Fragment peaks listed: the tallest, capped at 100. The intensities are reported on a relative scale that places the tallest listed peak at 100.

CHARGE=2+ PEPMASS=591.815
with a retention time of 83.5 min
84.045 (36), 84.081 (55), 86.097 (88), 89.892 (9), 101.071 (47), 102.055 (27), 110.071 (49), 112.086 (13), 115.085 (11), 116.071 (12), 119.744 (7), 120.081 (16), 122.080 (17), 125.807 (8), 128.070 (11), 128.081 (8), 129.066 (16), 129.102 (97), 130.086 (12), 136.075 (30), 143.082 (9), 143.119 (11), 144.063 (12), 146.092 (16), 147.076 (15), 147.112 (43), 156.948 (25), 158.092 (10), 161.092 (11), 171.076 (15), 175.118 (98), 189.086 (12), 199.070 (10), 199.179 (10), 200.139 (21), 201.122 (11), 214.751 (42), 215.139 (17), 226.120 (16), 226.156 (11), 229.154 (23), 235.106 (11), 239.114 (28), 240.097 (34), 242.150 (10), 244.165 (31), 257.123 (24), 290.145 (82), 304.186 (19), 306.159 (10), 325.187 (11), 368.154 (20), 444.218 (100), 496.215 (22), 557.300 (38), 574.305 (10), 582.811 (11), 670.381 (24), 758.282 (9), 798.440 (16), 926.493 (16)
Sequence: QQQQILPGDR [confident, 99%]
Chemical formula: C49H83N17O17
Calculated monoisotopic mass: 1181.6153 Da
Matched intensity: 47%
Backbone bonds with an ion: 7 of 9
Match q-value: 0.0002
Labelled peaks:
m/z 175.118: y1
m/z 290.145: y2
m/z 444.218: y4
m/z 557.300: y5
m/z 670.381: y6
m/z 798.440: y7
m/z 926.493: y8
m/z 257.123: b2
m/z 158.092: y1-NH3
m/z 239.114: b2-H2O
m/z 240.097: b2-NH3
m/z 368.154: b3-NH3
m/z 496.215: b4-NH3
m/z 101.071: a1
m/z 582.811: parent-H2O++
m/z 242.150: int(QI)
m/z 84.045: imm Q-NH3
m/z 86.097: imm L/I
m/z 112.086: imm R-NH3

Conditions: Species in the dataset: Callithrix jacchus and Mus musculus. Conditions of this sample: health: normal; time: adult; extract: postsynaptic density fraction. enzyme=trypsin. Recorded with HCD fragmentation (instrument: Q Exactive HF-X).